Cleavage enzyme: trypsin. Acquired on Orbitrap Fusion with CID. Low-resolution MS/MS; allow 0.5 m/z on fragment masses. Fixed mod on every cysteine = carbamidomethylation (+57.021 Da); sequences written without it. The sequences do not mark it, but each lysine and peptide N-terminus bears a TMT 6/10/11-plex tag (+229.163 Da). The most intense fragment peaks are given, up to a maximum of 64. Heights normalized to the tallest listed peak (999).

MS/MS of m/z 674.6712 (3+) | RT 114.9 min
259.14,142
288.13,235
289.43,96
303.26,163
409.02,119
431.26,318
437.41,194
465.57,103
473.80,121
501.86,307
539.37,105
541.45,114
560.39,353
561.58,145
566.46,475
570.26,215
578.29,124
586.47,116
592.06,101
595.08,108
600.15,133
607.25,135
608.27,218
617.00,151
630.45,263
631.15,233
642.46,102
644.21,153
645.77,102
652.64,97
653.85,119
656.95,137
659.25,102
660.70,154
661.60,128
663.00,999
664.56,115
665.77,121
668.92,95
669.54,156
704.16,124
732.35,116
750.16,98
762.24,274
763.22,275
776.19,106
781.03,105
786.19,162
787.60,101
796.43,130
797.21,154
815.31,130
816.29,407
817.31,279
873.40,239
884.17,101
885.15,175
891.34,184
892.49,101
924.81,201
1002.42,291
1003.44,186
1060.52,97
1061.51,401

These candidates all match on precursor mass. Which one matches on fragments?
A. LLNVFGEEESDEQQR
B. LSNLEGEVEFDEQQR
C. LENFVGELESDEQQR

It's A: LLNVFGEEESDEQQR.

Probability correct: 99%
Marked peaks: 303.26 (y2+), 431.26 (y3+), 560.39 (y4+), 762.24 (y6+), 891.34 (y7+), 570.26 (b3+), 816.29 (b5+), 873.40 (b6+), 501.86 (b7++), 566.46 (b8++), 796.43 (b12++), 561.58 (y4+ iso1), 892.49 (y7+ iso1)